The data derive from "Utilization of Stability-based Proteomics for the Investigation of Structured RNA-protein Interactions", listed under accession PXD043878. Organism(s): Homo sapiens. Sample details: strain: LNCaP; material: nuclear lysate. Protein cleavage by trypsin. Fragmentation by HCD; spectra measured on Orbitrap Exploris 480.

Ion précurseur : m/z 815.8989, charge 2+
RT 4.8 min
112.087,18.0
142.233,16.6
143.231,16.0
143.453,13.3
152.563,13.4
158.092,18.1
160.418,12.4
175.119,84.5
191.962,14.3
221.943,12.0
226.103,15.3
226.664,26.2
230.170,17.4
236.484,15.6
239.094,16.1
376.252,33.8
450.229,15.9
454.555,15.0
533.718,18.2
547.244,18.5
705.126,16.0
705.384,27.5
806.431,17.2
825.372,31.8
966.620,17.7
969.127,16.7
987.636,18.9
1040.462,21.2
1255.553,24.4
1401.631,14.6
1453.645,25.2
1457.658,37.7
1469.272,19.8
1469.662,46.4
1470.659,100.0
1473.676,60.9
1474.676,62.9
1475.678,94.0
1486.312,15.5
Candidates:
#1 [TMTpro]-ASQNTSSSNSSTR	99%
Molecular formula: C56[13C]7H108N20[15N]2O28
Theoretical neutral mass: 1629.7879 Da
Precursor mass error: -2.8 ppm
Share of listed intensity explained: 29%
Backbone bonds with an ion: 6 of 12
Protein: Zinc finger RNA-binding protein (ZFR, Q96KR1)
Protein positions: 364-376
Protein's organism: Homo sapiens
Observed mass: 1629.783 Da
Matched peaks:
112.087,18.0 (imm R-NH3)
142.233,16.6 (?)
143.231,16.0 (?)
143.453,13.3 (?)
152.563,13.4 (?)
158.092,18.1 (y1-NH3)
160.418,12.4 (?)
175.119,84.5 (y1)
191.962,14.3 (?)
221.943,12.0 (?)
226.103,15.3 (?)
226.664,26.2 (?)
230.170,17.4 (?)
236.484,15.6 (?)
239.094,16.1 (?)
376.252,33.8 (b1)
450.229,15.9 (y4)
454.555,15.0 (?)
533.718,18.2 (?)
547.244,18.5 (y5-NH3)
705.126,16.0 (?)
705.384,27.5 (b4)
806.431,17.2 (b5)
825.372,31.8 (y8)
966.620,17.7 (?)
969.127,16.7 (?)
987.636,18.9 (?)
1040.462,21.2 (y10)
1255.553,24.4 (y12)
1401.631,14.6 (?)
1453.645,25.2 (?)
1457.658,37.7 (?)
1469.272,19.8 (?)
1469.662,46.4 (?)
1470.659,100.0 (?)
1473.676,60.9 (?)
1474.676,62.9 (?)
1475.678,94.0 (?)
1486.312,15.5 (?)